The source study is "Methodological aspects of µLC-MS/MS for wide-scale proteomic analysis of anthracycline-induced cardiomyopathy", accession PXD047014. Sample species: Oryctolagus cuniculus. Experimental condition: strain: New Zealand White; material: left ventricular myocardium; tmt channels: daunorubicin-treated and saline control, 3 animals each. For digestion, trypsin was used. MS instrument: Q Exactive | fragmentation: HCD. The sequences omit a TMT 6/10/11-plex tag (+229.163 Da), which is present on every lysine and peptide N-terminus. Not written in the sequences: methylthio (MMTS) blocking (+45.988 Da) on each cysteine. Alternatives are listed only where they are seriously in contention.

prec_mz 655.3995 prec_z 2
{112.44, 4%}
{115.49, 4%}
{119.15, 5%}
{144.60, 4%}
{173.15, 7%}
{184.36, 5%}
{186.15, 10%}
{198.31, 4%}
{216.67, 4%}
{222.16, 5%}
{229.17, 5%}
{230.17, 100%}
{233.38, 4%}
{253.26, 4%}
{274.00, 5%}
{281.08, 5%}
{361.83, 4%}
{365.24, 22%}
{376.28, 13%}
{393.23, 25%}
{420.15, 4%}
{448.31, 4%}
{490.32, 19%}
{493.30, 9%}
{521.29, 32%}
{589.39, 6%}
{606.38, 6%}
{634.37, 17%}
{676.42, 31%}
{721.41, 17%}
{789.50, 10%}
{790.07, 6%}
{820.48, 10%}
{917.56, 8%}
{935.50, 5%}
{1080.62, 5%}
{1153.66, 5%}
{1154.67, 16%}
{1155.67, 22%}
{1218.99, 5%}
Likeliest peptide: YQISVNK
Match confidence: 99%
Close rivals: nothing close
Modifications: only the fixed ones; Molecular formula: C54[13C]8H102N12[15N]2O16; Calculated mass: 1308.7807 Da; Bond coverage: 6 of 6; Protein match: Fibrinogen beta chain (FGB, G1T0W8); Protein positions: 369-375; Measured neutral mass: 1308.784 Da
What each peak is: 376.28 = y1 | 490.32 = y2 | 589.39 = y3 | 676.42 = y4 | 789.50 = y5 | 917.56 = y6 | 393.23 = b1 | 521.29 = b2 | 634.37 = b3 | 721.41 = b4 | 820.48 = b5 | 365.24 = a1 | 493.30 = a2 | 606.38 = a3 | 230.17 = intact tag